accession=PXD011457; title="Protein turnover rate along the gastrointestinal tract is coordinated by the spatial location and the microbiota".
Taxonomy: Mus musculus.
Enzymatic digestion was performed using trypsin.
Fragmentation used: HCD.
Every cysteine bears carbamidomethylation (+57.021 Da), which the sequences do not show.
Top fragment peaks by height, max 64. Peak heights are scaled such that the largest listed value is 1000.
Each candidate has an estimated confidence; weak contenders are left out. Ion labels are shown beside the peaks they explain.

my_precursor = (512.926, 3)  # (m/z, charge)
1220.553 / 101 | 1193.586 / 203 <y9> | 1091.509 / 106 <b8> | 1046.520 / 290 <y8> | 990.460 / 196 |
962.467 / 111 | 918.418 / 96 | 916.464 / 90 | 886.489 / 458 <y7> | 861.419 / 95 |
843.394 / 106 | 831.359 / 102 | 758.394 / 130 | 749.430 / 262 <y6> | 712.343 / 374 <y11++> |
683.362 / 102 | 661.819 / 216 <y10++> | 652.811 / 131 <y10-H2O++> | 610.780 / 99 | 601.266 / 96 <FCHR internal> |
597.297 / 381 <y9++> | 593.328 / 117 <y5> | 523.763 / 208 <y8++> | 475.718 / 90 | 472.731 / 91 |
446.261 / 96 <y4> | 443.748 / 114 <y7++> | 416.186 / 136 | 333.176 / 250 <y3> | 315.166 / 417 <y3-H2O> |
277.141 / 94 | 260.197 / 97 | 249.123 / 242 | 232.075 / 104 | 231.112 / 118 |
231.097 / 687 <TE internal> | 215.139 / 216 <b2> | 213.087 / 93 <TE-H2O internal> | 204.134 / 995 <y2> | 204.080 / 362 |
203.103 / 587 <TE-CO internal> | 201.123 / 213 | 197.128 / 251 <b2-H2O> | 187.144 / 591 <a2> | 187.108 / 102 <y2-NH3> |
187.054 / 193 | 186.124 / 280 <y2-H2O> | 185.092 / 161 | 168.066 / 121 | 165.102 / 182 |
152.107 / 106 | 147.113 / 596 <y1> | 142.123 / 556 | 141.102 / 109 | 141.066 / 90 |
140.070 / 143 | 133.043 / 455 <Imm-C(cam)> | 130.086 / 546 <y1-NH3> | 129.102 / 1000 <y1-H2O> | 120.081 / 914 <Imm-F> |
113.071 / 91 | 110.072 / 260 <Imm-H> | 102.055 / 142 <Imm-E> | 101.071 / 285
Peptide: ITEFCHRFLEGK
Confidence: 0.99
Modified residues: only the fixed ones | Formula: C69H105N19O19S | Monoisotopic mass: 1535.7555 Da | Cleavages seen: 11 of 11 | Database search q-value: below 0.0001 | Protein match: Protein disulfide-isomerase (P4hb, P09103) | Residues: 341-352 | Taxon: Mus musculus | Order taken from the database: none